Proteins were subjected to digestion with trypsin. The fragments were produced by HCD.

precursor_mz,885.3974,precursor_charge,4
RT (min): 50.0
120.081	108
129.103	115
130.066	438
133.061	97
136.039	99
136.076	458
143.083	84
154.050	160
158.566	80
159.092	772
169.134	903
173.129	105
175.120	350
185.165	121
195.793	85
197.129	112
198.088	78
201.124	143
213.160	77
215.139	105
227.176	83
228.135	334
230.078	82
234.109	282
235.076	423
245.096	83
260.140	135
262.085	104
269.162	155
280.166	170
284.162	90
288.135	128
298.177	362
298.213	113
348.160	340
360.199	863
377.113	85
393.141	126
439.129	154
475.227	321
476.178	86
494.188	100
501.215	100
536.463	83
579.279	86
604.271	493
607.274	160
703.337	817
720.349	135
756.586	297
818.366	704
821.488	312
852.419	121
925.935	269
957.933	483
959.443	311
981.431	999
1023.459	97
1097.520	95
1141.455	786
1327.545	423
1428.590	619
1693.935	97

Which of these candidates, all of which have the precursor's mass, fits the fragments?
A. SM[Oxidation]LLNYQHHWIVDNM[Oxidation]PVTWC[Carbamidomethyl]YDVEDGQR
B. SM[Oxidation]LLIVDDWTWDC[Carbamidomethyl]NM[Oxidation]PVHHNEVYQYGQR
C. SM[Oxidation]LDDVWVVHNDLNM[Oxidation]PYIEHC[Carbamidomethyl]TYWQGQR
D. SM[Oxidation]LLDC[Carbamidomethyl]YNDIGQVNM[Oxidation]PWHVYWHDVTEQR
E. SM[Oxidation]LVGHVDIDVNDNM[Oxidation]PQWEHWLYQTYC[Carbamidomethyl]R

A
b and y ions matched to peaks: 14 for A, 4 for B, 4 for C, 3 for D and 3 for E.

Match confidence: very high
Peaks accounted for: y1+ 175.12, y3+ 360.20, y4+ 475.23, y5+ 604.27, y6+ 703.34, y7+ 818.37, y8+ 981.43, y9+ 1141.46, y10+ 1327.55, y11+ 1428.59, b2+ 235.08, b3+ 348.16, b11++ 720.35, b15++ 957.93, b3-CH4SO+ 284.16, b18-H2O++ 1097.52, int. PV-CO 169.13, int. VT-CO 173.13, int. IV-CO 185.17, int. PV 197.13, int. VT 201.12, int. IV 213.16, int. LL 227.18, int. LN 228.14, int. DN 230.08, int. M[Oxidation]P 245.10, int. TW-CO 260.14, int. NM[Oxidation] 262.09, int. PVT-H2O 280.17, int. TW 288.14, int. PVT 298.18, int. DNM[Oxidation] 377.11, int. C[Carbamidomethyl]YD 439.13, imm. Y 136.08, imm. W 159.09